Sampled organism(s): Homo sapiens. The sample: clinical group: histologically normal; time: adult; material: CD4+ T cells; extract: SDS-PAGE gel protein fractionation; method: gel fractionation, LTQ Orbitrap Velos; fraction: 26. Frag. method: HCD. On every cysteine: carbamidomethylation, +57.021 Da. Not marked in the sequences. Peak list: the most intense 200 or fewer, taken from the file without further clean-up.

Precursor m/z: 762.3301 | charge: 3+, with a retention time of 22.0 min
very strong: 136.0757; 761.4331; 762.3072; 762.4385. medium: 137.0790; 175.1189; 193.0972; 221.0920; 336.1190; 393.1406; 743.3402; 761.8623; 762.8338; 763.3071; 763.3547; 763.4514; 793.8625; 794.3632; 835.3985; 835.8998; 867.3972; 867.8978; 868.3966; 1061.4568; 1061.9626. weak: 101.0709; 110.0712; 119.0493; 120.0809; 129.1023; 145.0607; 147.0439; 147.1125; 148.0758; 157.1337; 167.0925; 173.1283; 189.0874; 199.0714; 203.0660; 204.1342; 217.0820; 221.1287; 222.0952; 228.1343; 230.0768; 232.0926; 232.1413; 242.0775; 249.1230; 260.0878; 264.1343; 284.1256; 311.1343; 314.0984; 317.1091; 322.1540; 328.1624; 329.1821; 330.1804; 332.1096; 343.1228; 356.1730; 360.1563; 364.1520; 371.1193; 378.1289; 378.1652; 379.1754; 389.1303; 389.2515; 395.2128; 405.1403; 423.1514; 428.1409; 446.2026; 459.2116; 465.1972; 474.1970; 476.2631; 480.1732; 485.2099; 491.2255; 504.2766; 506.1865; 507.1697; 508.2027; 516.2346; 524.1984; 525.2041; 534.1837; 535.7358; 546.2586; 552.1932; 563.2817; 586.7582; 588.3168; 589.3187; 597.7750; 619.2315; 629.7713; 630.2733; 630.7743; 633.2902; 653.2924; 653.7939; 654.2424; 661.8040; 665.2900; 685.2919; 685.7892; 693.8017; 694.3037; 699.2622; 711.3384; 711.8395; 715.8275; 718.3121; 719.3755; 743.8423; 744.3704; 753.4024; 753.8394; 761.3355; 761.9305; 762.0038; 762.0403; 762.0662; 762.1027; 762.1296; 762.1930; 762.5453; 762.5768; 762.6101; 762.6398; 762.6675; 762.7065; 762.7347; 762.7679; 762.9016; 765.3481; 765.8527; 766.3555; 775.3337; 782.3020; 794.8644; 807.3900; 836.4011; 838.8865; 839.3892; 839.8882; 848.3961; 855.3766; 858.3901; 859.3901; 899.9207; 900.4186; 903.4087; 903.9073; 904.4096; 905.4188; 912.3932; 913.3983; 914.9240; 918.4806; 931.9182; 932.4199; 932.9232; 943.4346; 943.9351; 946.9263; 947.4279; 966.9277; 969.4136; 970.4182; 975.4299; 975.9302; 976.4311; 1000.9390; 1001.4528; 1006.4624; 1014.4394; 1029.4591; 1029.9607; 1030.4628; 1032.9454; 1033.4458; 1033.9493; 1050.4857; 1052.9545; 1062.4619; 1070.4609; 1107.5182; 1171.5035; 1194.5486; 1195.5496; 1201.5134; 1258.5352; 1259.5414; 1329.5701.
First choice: YGDSEFTVQSTTGHCVHM[Oxidation]RG
Assignment confidence: confident, 99%
PTMs: oxidation on M18
Calculated monoisotopic mass: 2283.9637 Da
Matched intensity: 45%
Bond coverage: 17 of 19
Source protein: Heterogeneous nuclear ribonucleoprotein F (HNRNPF, P52597)
Protein positions: 276-295
Observed mass: 2283.968 Da
Order taken from the database: C15-V16, R19-G20
Fragment annotation:
mz,ion
136.0757,immonium Y
221.0920,b2+
336.1190,b3+
867.8978,y15++ isotope
867.3972,y15++
793.8625,y14++
193.0972,a2+
761.8623,y14-CH4SO++
794.3632,y14++ isotope
1061.9626,y19++ isotope
743.3402,y13++
868.3966,y15++ 2nd isotope
835.3985,y15-CH4SO++
137.0790,immonium Y isotope
1061.4568,y19++
835.8998,y15-CH4SO++ isotope
711.3384,y6-CH4SO+
217.0820,SE internal
1029.9607,y19-CH4SO++ isotope
912.3932,y7+
314.0984,DSE-H2O internal
405.1403,b4-H2O+
1033.4458,y18++ isotope
932.4199,y16++ isotope
534.1837,b5-H2O+
685.2919,y12-NH3++
694.3037,y12++ isotope
423.1514,b4+
552.1932,b5+
931.9182,y16++
693.8017,y12++
969.4136,y8+
943.9351,y17-CH4SO++ isotope
260.0878,GDS internal
975.4299,y17++
1062.4619,y19++ 2nd isotope
203.0660,DS internal
516.2346,y4+
1070.4609,y9+
389.1303,GDSE internal
629.7713,y11++
743.8423,y13++ isotope
775.3337,y6+
120.0809,immonium F
332.1096,DSE internal
794.8644,y14++ 2nd isotope
943.4346,y17-CH4SO++
975.9302,y17++ isotope
242.0775,GDS-H2O internal
848.3961,y7-CH4SO+
1258.5352,y11+
364.1520,SEF internal
1032.9454,y18++
101.0709,immonium Q
1194.5486,y11-CH4SO+
630.2733,y11++ isotope
1006.4624,y9-CH4SO+
932.9232,y16++ 2nd isotope
905.4188,y8-CH4SO+
1033.9493,y18++ 2nd isotope
379.1754,y3+
1195.5496,y11-CH4SO+ isotope
836.4011,y15-CH4SO++ 2nd isotope
1029.4591,y19-CH4SO++
228.1343,VQ internal
249.1230,FT internal
685.7892,y12-NH3++ isotope
199.0714,SE-H2O internal
1107.5182,y10-CH4SO+
900.4186,y16-CH4SO++ isotope
329.1821,TVQ internal
110.0712,immonium H
1171.5035,y10+
966.9277,y17-NH3++
360.1563,EFT-H2O internal
1259.5414,y11+ isotope
976.4311,y17++ 2nd isotope
630.7743,y11++ 2nd isotope
597.7750,y11-CH4SO++
913.3983,y7+ isotope
899.9207,y16-CH4SO++
189.0874,ST internal
524.1984,a5+
661.8040,y12-CH4SO++
699.2622,b6+
232.1413,y2+
782.3020,b7-H2O+
535.7358,y9++
970.4182,y8+ isotope
1030.4628,y19-CH4SO++ 2nd isotope
858.3901,y15-H2O++
465.1972,SEFT internal
221.1287,FT-CO internal
378.1652,EFT internal
485.2099,y8++
222.0952,b2+ isotope